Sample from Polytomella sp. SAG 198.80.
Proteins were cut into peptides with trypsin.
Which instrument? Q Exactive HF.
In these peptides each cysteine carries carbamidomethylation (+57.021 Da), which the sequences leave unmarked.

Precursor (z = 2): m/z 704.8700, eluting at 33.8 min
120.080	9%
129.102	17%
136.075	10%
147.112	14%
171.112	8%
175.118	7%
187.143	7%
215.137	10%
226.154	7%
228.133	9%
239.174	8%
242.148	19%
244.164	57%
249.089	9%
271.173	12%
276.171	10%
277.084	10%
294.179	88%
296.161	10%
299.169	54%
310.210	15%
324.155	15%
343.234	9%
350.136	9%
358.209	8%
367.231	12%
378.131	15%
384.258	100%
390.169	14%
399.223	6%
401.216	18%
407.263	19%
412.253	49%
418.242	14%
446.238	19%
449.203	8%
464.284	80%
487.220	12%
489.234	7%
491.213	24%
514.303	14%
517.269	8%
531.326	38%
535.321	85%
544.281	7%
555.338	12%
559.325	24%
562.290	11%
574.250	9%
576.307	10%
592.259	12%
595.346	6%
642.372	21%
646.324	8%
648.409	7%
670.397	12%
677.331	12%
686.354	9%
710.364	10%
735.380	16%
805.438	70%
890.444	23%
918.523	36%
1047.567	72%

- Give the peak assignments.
  147.11 y1 +K | 244.16 y2 +P | 343.23 y3 +V | 642.37 y6 +ADI | 805.44 y7 +Y | 918.52 y8 +L | 1047.57 y9 +E | 215.14 b2 +IT | 491.21 b4 +M[+15.9949]E | 129.10 y1-H2O | 226.15 y2-H2O | 187.14 a2 | 310.21 internal IVP | 378.13 internal TM[+15.9949]E | 390.17 internal M[+15.9949]EL | 399.22 internal ADIV | 136.08 immonium Y

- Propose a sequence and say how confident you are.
  ITM[+15.9949]ELYADIVPK 99%

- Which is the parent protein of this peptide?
  Peptidyl-prolyl cis-trans isomerase (PPAR00522_LOCUS15291, A0A7S0V5V1, Polytomella parva), residues 20 to 31.